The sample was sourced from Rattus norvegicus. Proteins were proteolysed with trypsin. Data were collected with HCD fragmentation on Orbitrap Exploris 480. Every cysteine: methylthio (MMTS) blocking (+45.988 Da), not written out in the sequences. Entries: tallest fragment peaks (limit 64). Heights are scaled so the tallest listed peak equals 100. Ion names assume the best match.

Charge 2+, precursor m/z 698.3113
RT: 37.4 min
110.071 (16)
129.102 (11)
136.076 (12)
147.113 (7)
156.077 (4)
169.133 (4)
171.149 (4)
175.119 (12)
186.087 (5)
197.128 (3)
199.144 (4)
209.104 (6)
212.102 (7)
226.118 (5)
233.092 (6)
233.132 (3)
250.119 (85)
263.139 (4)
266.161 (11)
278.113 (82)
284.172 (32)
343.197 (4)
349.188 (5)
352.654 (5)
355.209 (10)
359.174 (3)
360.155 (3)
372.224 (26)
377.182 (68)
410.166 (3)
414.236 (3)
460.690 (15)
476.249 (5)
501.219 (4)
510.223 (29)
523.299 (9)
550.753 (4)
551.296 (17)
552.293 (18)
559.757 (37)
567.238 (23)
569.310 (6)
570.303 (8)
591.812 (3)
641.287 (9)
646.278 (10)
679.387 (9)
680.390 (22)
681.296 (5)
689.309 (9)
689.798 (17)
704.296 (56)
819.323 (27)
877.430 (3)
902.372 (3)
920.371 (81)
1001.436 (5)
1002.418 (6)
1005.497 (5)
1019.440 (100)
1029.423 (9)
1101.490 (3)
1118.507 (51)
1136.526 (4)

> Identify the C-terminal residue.
R, arginine.

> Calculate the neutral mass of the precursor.
1394.608 Da, which is the difference m/z − 1.00728 multiplied by 2.

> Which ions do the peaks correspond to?
y1 +R at 175.12, y5 at 567.24, y6 +H at 704.30, y6^2 at 352.65, y7 +D at 819.32, y7^2 at 410.17, y8 +T at 920.37, y8^2 at 460.69, y9 +V at 1019.44, y10 +V at 1118.51, y10^2 at 559.76, y11^2 +Y at 641.29, b2 +NY at 278.11, b3 +V at 377.18, b4 +V at 476.25, y9-H2O at 1001.44, y9-NH3 at 1002.42, y9-H2O^2 at 501.22, y10-NH3 at 1101.49, y10-H2O^2 at 550.75, b3-H2O at 359.17, b3-NH3 at 360.16, a2 at 250.12, a3 at 349.19, precursor-H2O^2 at 689.31, precursor-NH3^2 at 689.80, int VV-CO at 171.15, int VV at 199.14, int YV at 263.14, H immonium at 110.07, Y immonium at 136.08

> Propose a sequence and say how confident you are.
NYVVTDHGSCVR
Probability correct: 0.99
Next best: none found

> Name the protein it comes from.
Receptor protein-tyrosine kinase (Egfr, A0ABK0LZB0), residues 303 to 314.